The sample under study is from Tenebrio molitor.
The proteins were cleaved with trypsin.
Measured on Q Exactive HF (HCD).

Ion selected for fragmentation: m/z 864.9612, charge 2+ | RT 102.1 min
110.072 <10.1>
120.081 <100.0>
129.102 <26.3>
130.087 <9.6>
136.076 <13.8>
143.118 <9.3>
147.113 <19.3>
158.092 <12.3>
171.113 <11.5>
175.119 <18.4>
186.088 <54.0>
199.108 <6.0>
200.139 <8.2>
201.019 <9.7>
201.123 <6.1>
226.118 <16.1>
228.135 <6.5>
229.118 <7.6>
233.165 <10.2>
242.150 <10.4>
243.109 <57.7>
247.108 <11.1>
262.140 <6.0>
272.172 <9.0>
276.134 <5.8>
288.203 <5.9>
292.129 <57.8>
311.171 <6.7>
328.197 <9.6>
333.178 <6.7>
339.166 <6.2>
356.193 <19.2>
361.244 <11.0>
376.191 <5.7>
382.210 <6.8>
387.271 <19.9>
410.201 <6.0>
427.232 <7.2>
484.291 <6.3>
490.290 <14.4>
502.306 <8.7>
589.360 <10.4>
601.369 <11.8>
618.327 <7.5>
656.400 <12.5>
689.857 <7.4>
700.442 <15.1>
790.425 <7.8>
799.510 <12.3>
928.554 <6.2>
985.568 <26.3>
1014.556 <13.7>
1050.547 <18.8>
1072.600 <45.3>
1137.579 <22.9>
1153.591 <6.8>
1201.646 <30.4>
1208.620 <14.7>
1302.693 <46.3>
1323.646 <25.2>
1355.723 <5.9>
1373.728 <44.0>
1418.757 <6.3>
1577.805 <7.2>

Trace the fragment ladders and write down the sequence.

Precursor at m/z 864.9612 and 2+, hence neutral mass 1727.908 Da.

Reading the y ions from the C-terminus, with water plus a proton (19.018) as the start:
y1 175.119: +156.101 = R
y2 288.203: +113.084 = L/I
y3 387.271: +99.068 = V
y5 601.369: +214.098 = perhaps D + V (order unknown)
y6 700.442: +99.073 = V
y7 799.510: +99.068 = V
y8 928.554: +129.044 = E
y9 985.568: +57.014 = G
y10 1072.600: +87.032 = S
y11 1201.646: +129.046 = E
y12 1302.693: +101.047 = T
y13 1373.728: +71.035 = A
Final y -> MH+: 355.19 = residues left unassigned

b ions in order from the N-terminus, measured from a proton (1.007):
b2 186.088: +185.081 = perhaps A + N, or G + Q (order unknown)
b3 243.109: +57.021 = G
b4 356.193: +113.084 = L/I
b5 427.232: +71.039 = A

These steps get as far as {185.081}GLATESGEVV{214.098}VLR, leaving the gaps open. L stands for leucine or isoleucine, which have the same mass.

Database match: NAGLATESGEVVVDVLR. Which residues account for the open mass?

185.081 = NA (calculated 185.080)
214.098 = VD (calculated 214.095)
Whole peptide: calculated 1727.905 Da, measured 1727.908.

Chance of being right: 0.99
Peaks accounted for: 243.109 = b3 | 186.088 = b2 | 1302.693 = y12 | 1072.600 = y10 | 1373.728 = y13 | 1201.646 = y11 | 985.568 = y9 | 387.271 = y3 | 356.193 = b4 | 175.119 = y1 | 700.442 = y6 | 799.510 = y7 | 158.092 = a2 | 601.369 = y5 | 171.113 = int(GL) | 242.150 = int(AGL) | 328.197 = a4 | 143.118 = int(GL-CO) | 229.118 = int(EV) | 427.232 = b5 | 484.291 = y4-H2O | 339.166 = b4-NH3 | 928.554 = y8 | 201.123 = int(EV-CO) | 410.201 = b5-NH3 | 288.203 = y2 | 1355.723 = y13-H2O
Further peaks fit a co-eluting peptide: SGFIDASGEFQVETIK/2 at m/z 864.43, with 147.113 = y1 | 292.129 = b3 | 361.244 = y3 | 490.290 = y4 | 589.360 = y5 | 1050.547 = y9 | 1137.579 = y10 | 1208.620 = y11 | 1323.646 = y12